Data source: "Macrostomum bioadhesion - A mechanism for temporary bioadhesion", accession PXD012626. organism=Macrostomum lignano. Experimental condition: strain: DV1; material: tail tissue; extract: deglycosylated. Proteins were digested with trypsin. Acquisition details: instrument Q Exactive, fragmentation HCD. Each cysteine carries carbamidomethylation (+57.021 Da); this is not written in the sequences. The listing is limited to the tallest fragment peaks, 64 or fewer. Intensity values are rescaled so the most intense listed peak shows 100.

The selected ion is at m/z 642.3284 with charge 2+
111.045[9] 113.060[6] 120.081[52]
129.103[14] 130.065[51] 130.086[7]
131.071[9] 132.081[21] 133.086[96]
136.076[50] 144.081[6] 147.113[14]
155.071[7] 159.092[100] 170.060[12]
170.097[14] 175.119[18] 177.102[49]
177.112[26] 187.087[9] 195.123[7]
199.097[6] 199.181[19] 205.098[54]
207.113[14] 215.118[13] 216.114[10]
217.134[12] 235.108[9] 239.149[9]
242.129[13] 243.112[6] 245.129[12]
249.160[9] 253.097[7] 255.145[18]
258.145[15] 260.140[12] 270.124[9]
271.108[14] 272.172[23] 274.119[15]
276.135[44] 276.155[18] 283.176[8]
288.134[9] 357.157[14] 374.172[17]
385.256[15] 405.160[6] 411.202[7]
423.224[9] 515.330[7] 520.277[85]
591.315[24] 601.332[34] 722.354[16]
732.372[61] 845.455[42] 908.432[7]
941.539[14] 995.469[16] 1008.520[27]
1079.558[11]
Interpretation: GFAYLMSELPR [almost certain, 99%]
Mods: none; Formula: C59H90N14O16S; Error: +3.3 ppm; Matched intensity: 37%; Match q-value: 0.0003
Interpreted peaks: 120.081 = immonium F, 136.076 = immonium Y, 175.119 = y1, 177.102 = a2, 187.087 = b2-H2O, 205.098 = b2, 255.145 = y2-NH3, 272.172 = y2, 276.135 = b3, 385.256 = y3, 601.332 = y5, 732.372 = y6, 845.455 = y7, 1008.520 = y8, 1079.558 = y9